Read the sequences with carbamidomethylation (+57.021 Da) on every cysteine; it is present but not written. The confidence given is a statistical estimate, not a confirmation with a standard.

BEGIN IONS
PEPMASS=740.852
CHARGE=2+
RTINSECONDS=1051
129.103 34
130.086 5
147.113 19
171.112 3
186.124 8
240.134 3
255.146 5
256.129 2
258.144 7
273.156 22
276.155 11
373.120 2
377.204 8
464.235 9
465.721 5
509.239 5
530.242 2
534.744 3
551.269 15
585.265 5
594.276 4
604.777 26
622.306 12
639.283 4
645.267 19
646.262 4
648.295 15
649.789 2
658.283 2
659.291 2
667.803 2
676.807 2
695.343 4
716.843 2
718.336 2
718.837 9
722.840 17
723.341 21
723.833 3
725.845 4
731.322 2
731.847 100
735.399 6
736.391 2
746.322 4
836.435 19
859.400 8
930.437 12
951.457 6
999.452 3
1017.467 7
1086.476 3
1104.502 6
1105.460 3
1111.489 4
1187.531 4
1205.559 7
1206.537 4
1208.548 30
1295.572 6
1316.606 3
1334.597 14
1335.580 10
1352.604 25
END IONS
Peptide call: KGSPCDTLASSTEK (99%)
Modifications: only the fixed ones; Formula: C59H101N17O25S; Theoretical neutral mass: 1479.6875 Da; Explained intensity: 84%; Bonds covered: 13 of 13; Residues the ladder does not order: none
Identified fragments: y1 147.113, y2 276.155, y3 377.204, y4 464.235, y5 551.269, y6 622.306, y7 735.399, y8 836.435, y9 951.457, y10 1111.489, y11 1208.548, y11 2+ 604.777, y12 1295.572, y12 2+ 648.295, y13 1352.604, y13 2+ 676.807, b2 186.124, b3 273.156, b5 530.242, b6 645.267, b7 746.322, b8 859.400, b9 930.437, b9 2+ 465.721, b10 1017.467, b10 2+ 509.239, b11 1104.502, b12 1205.559, b13 1334.597, b13 2+ 667.803, y1-H2O 129.103, y1-NH3 130.086, y2-H2O 258.144, y12-H2O 2+ 639.283, y13-NH3 1335.580, b3-H2O 255.146, b3-NH3 256.129, b10-H2O 999.452, b12-H2O 1187.531, b12-H2O 2+ 594.276, b13-NH3 2+ 659.291, precursor-H2O 2+ 731.847, internal-PCD 373.120, internal-PCDTLA 658.283

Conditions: Sample conditions: run type: standard. Fragmentation by HCD. These are synthetic peptides, not a digest.